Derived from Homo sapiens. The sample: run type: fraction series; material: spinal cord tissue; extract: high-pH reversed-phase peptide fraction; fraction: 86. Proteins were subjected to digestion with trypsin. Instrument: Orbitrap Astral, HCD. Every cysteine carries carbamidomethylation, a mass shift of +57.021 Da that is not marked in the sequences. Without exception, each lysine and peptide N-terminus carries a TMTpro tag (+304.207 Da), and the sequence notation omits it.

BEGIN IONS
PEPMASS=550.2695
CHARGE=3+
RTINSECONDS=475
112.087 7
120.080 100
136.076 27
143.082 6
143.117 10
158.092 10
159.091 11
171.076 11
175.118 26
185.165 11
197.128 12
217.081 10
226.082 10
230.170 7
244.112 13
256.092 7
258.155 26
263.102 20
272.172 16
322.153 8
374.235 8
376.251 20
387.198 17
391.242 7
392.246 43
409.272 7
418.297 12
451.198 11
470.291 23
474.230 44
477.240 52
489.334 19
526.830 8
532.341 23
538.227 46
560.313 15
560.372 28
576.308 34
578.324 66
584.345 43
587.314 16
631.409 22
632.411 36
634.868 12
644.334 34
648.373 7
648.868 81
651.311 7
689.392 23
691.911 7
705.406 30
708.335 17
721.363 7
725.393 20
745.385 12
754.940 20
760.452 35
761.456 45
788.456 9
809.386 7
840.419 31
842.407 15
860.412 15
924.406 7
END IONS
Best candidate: SWFDTGLSEM[+15.9949]R
Certainty: 99%
Molecular formula: C66[13C]7H110N16[15N]2O23S; Calculated mass: 1647.7887 Da; Explained intensity: 43%; Bond coverage: 10 of 10; From protein: Alpha-crystallin B chain (CRYAB, P02511); Protein positions: 59-69; Residues whose order the peaks leave open: none
Identified fragments:
112.09: R-NH3 immonium
120.08: F immonium
158.09: y1-NH3
159.09: W immonium
175.12: y1
258.16: y2-CH4SO
322.15: y2
387.20: y3-CH4SO
392.25: b1
451.20: y3
474.23: y4-CH4SO
538.23: y4
560.31: b2-H2O
578.32: b2
587.31: y5-CH4SO
644.33: y6-CH4SO
651.31: y5
708.34: y6
725.39: b3
745.39: y7-CH4SO
809.39: y7
840.42: b4
860.41: y8-CH4SO
924.41: y8